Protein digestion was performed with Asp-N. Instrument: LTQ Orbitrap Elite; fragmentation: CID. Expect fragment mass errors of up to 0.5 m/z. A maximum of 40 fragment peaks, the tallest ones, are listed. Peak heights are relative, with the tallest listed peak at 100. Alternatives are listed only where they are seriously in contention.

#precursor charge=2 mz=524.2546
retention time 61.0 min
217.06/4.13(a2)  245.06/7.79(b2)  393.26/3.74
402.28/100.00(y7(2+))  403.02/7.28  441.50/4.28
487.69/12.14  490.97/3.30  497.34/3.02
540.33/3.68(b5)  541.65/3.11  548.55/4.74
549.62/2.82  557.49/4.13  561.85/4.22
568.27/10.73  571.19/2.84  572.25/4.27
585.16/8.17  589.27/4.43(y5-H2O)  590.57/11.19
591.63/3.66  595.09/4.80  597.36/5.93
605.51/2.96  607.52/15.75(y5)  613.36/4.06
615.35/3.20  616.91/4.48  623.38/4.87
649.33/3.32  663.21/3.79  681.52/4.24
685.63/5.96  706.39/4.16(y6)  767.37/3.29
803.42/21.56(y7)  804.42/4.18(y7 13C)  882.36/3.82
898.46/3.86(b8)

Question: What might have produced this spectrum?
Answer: DEPVVKTEM (0.99)

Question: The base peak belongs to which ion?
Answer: That peak, m/z 402.28, is y7(2+): the last 7 residues (PVVKTEM), charge 2+.

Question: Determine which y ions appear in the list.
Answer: y5, y6 and y7.